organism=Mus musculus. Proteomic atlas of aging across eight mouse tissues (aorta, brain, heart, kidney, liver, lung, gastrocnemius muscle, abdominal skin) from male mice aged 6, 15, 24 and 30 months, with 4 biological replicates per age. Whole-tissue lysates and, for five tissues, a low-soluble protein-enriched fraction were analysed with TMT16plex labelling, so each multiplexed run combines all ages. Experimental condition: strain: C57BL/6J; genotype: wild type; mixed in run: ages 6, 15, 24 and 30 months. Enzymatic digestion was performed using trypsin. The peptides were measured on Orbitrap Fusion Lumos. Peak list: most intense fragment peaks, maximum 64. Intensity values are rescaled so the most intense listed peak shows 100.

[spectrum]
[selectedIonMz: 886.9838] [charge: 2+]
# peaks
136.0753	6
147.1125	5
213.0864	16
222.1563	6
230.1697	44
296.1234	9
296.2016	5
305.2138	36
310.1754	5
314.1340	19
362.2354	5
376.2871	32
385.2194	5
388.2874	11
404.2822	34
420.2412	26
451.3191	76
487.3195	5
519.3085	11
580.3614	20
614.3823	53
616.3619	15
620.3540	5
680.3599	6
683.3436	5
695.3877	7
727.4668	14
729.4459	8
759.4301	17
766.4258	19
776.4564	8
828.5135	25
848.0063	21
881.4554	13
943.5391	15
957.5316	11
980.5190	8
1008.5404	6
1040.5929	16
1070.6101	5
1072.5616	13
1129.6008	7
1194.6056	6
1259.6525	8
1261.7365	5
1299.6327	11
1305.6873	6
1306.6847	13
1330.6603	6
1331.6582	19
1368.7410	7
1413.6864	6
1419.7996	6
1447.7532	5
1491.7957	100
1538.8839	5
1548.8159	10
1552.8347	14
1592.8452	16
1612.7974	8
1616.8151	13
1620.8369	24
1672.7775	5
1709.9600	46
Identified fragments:
y(1) 451.3191
cleaved tag 305.2138
b(1) 404.2822
a(1) 376.2871
b(5)-64 828.5135
y(2) 580.3614
y(4) 766.4258
b(3)-64 616.3619
b(6)-64 943.5391
y(5) 881.4554
y(6) 980.5190
b(4)-64 729.4459
y(3) 695.3877
b(8)-64 1129.6008
b(3) 680.3599
y(9)-64 1305.6873
b(2)-64 487.3195
Candidate sequences:
#1 (+304.21)-VM(+15.99)EIVDADEK(+304.21) | 99%
PTMs: a TMTpro tag on the N-terminus, oxidation on M2 and a TMTpro tag on K10; Formula: C64[13C]14H131N13[15N]4O26S; Theoretical neutral mass: 1771.9523 Da; Precursor mass error: +0.4 ppm; Backbone bonds with an ion: 8 of 9; Measured neutral mass: 1771.953 Da; Order taken from the database: M2-E3